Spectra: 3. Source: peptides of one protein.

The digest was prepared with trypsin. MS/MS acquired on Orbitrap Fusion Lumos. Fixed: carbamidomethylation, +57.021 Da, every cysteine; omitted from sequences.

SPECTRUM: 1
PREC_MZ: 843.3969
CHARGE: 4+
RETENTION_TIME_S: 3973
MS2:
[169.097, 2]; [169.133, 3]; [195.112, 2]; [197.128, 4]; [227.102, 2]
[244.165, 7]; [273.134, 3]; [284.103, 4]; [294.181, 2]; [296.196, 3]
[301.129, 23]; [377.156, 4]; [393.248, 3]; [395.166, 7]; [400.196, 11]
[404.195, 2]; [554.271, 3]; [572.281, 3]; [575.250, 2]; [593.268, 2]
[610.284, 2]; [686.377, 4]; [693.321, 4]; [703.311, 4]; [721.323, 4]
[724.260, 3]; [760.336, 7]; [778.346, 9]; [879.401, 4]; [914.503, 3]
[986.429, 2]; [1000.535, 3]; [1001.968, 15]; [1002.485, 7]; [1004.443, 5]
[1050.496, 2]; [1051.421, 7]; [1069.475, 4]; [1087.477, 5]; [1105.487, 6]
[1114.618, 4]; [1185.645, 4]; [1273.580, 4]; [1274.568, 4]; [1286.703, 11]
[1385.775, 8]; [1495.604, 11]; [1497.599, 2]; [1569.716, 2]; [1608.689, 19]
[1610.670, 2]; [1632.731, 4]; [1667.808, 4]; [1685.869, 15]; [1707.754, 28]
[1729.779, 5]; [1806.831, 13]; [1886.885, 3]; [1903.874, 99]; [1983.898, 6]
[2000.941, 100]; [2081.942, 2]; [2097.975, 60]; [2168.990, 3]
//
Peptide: EQHPTQGPETPAPPPVVICQRPVMCCCPK
Confidence in the match: very high
Other contenders: none
Annotation: 244.165 = y2, 404.195 = y3, 724.260 = y5, 1051.421 = y8, 1495.604 = y11, 1608.689 = y12, 1707.754 = y13, 1806.831 = y14, 1903.874 = y15, 2000.941 = y16, 2097.975 = y17, 2168.990 = y18, 395.166 = b3, 593.268 = b5, 721.323 = b6, 778.346 = b7, 1004.443 = b9, 1105.487 = b10, 1273.580 = b12, 1983.898 = y16-NH3, 377.156 = b3-H2O, 575.250 = b5-H2O, 703.311 = b6-H2O, 760.336 = b7-H2O, 986.429 = b9-H2O, 1087.477 = b10-H2O, 169.097 = int(PA), 169.133 = int(PV-CO), 195.112 = int(PP), 197.128 = int(PV), 227.102 = int(PE), 294.181 = int(PPV), 296.196 = int(PVV), 393.248 = int(PPVV), 610.284 = int(PTQGPE)

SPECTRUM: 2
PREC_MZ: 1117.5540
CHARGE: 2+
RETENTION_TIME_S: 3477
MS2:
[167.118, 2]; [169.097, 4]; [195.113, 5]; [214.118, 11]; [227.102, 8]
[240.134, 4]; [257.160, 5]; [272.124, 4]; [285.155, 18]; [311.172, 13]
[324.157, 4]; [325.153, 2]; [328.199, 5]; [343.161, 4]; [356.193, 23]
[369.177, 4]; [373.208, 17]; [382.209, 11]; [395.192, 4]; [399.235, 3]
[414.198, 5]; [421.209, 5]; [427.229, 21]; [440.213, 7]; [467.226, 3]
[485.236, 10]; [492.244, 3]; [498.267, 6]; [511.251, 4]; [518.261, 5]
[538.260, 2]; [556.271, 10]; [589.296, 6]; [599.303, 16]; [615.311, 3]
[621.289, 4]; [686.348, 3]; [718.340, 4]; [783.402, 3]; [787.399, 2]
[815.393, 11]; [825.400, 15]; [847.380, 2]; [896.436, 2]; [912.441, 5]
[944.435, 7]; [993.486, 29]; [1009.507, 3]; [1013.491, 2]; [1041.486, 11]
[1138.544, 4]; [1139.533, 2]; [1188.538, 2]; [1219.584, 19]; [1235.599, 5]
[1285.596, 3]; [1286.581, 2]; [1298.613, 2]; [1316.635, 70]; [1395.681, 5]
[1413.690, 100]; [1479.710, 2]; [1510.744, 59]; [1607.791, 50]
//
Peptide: AAAAAAAEPPPPPEPAPEPEPEK
Confidence in the match: very high
Other contenders: none
Annotation: 373.208 = y3, 599.303 = y5, 825.400 = y7, 896.436 = y8, 993.486 = y9, 1219.584 = y11, 1316.635 = y12, 1413.690 = y13, 1510.744 = y14, 1607.791 = y15, 214.118 = b3, 285.155 = b4, 356.193 = b5, 427.229 = b6, 498.267 = b7, 1395.681 = y13-H2O, 257.160 = a4, 328.199 = a5, 399.235 = a6, 167.118 = int(PP-CO), 169.097 = int(PA), 195.113 = int(PP), 227.102 = int(EP), 272.124 = int(AAE), 324.157 = int(EPP), 343.161 = int(AAAE), 369.177 = int(AAEP), 395.192 = int(AEPP), 421.209 = int(EPPP), 492.244 = int(PPEPA), 518.261 = int(PPPPE), 589.296 = int(PPPEPA), 615.311 = int(PPPPPE), 621.289 = int(PEPAPE)

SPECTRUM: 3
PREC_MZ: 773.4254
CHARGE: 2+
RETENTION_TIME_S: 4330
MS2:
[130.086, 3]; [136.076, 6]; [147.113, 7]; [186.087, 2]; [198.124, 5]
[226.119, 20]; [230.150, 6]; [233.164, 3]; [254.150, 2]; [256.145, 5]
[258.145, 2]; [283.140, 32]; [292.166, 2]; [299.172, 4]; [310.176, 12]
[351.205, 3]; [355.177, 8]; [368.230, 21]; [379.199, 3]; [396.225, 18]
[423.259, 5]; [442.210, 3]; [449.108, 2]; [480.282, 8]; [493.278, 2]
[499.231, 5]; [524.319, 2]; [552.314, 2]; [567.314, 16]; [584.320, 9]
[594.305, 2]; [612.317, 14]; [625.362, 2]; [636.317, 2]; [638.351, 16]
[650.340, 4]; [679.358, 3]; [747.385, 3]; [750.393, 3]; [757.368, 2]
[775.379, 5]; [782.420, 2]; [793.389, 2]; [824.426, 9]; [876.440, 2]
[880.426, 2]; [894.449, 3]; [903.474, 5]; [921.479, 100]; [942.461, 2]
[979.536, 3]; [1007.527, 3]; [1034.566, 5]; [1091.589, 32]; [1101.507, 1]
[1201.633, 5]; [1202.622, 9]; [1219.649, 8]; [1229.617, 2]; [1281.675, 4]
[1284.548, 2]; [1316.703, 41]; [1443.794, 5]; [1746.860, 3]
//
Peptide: TKPQGLPWASGLYK
Confidence in the match: very high
Other contenders: none
Annotation: 147.113 = y1, 310.176 = y2, 423.259 = y3, 480.282 = y4, 567.314 = y5, 638.351 = y6, 824.426 = y7, 921.479 = y8, 1034.566 = y9, 1091.589 = y10, 1219.649 = y11, 1316.703 = y12, 230.150 = b2, 625.362 = b6, 979.536 = b9, 130.086 = y1-NH3, 292.166 = y2-H2O, 903.474 = y8-H2O, 1201.633 = y11-H2O, 1202.622 = y11-NH3, 650.340 = y12-NH3^2+, 186.087 = int(QG), 198.124 = int(PQ-CO), 226.119 = int(PQ), 258.145 = int(SGL), 283.140 = int(PQG), 299.172 = int(QGL), 355.177 = int(PWA), 396.225 = int(PQGL), 442.210 = int(PWAS), 493.278 = int(PQGLP), 499.231 = int(PWASG), 612.317 = int(PWASGL), 679.358 = int(PQGLPW), 136.076 = immonium Y

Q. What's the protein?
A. Uncharacterized protein (g.15511, A0A1B6GPT9, Cuerna arida).

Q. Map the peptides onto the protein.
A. AAAAAAAEPPPPPEPAPEPEPEK (10-32), TKPQGLPWASGLYK (137-150), EQHPTQGPETPAPPPVVICQRPVMCCCPK (151-179).

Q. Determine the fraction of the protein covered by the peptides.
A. In residues: 66 of 222, or 30%.